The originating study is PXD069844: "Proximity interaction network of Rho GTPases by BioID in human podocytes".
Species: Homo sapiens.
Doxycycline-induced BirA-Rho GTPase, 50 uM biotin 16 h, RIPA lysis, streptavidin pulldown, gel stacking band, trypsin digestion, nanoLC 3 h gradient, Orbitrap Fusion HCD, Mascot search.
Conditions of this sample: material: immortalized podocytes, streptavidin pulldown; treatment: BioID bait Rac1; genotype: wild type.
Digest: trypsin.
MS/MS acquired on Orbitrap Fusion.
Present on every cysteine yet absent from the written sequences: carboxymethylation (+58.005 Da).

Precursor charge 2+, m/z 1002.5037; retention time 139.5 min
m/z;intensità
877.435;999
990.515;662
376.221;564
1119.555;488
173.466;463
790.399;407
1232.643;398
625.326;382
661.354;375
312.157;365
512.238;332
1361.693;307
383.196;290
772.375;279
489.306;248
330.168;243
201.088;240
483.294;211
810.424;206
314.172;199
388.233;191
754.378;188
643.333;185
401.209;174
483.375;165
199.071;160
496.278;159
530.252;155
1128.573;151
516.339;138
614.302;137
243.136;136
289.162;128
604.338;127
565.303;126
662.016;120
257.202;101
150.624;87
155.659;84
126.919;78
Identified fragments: 199.071 (b2-H2O+), 201.088 (AE internal), 243.136 (EL internal), 312.157 (b3-H2O+), 314.172 (LAE internal), 330.168 (b3+), 376.221 (y3+), 383.196 (b4-H2O+), 401.209 (b4+), 489.306 (y4+), 512.238 (b5-H2O+), 530.252 (b5+), 604.338 (y5+), 625.326 (b6-H2O+), 643.333 (b6+), 661.354 (y6+), 754.378 (b7-H2O+), 772.375 (b7+), 790.399 (y7+), 877.435 (y8+), 990.515 (y9+), 1119.555 (y10+), 1232.643 (y11+), 1361.693 (y12+)
Top candidate: ESLAELELELSEGDITQK (99%)
Mods: none
Elemental formula: C85H142N20O35
Calculated mass: 2002.9946 Da
Precursor mass error: -0.9 ppm
Bonds covered: 13 of 17
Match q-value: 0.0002
Protein match: Disco-interacting protein 2 homolog A (DIP2A, Q14689)
Protein positions: 19-36
Precursor neutral mass: 2002.993 Da